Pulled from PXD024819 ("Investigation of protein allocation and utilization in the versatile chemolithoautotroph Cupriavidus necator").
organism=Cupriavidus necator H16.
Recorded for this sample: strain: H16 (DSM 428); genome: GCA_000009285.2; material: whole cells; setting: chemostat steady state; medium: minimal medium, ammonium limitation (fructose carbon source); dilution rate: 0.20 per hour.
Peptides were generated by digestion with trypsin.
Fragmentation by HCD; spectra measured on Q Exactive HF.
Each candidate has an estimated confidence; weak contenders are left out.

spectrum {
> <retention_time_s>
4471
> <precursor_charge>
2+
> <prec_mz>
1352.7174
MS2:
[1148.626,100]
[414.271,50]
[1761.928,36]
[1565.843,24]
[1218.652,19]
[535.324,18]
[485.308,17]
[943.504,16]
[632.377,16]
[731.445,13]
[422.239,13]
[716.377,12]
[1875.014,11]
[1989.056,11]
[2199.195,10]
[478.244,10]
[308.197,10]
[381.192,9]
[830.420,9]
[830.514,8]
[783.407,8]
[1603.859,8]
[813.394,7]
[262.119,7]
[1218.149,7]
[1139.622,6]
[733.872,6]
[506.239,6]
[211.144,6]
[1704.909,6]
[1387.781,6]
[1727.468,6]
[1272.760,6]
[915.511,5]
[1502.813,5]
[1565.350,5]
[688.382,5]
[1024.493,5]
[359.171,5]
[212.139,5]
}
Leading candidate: FGGFPPLNIGTTDDSIEIVVFAPGIK
Confidence in the match: 0.99
Chemical formula: C127H194N28O37 | Error: +1.6 ppm | Intensity explained: 82% | Taxon: Cupriavidus necator
Explained peaks: y4+ (414.271); y5+ (485.308); y6+ (632.377); y7+ (731.445); y8+ (830.514); y12+ (1272.760); y13+ (1387.781); y14+ (1502.813); y15+ (1603.859); y16+ (1704.909); y17+ (1761.928); y18+ (1875.014); y19+ (1989.056); y21+ (2199.195); y22++ (1148.626); b3+ (262.119); b5+ (506.239); b7+ (716.377); b8+ (830.420); b9+ (943.504); y22-H2O++ (1139.622); b8-NH3+ (813.394); a5+ (478.244); a7+ (688.382); a9+ (915.511); int. PL (211.144); int. PPL (308.197); int. GGFP (359.171); int. PPLN (422.239); int. PPLNI (535.324)